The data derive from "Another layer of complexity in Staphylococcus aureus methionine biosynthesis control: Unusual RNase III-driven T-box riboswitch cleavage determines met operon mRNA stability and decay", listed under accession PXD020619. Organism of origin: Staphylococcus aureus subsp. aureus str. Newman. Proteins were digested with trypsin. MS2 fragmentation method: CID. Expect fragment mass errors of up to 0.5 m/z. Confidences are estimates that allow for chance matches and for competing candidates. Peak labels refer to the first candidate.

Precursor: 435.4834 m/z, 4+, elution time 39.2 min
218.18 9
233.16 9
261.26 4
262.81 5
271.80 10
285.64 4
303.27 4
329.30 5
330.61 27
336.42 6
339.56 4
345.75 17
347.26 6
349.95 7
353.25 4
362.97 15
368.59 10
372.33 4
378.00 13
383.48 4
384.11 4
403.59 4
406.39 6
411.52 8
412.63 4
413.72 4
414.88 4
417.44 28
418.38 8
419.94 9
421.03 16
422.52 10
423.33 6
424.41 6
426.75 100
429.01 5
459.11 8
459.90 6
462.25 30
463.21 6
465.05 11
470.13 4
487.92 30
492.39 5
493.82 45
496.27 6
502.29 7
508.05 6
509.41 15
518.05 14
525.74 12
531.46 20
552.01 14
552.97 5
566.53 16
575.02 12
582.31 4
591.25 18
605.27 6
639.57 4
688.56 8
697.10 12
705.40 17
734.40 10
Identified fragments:
m/z 218.18: y2
m/z 347.26: y3
m/z 462.25: y4
m/z 591.25: y5
m/z 705.40: y6
m/z 417.44: y7^2
m/z 493.82: y13^3
m/z 261.26: b2
m/z 582.31: b5
m/z 518.05: b9^2
m/z 345.75: b9^3
m/z 575.02: b10^2
m/z 426.75: b11^3
m/z 697.10: b12^2
m/z 233.16: a2
m/z 463.21: y4 iso1
Possible sequences:
* FIAHIKPVQNEDEAK | high
Elemental formula: C78H123N21O24; Precursor error: -0.3 ppm; Bonds covered: 8 of 14; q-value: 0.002; From protein: Uncharacterized protein (NWMN_0717, A0A0H3KF48); Location: 23-37; Precursor neutral mass: 1737.904 Da; Order not fixed by the main ion series: F1-I2, A3-I5, K6-V8, A14-K15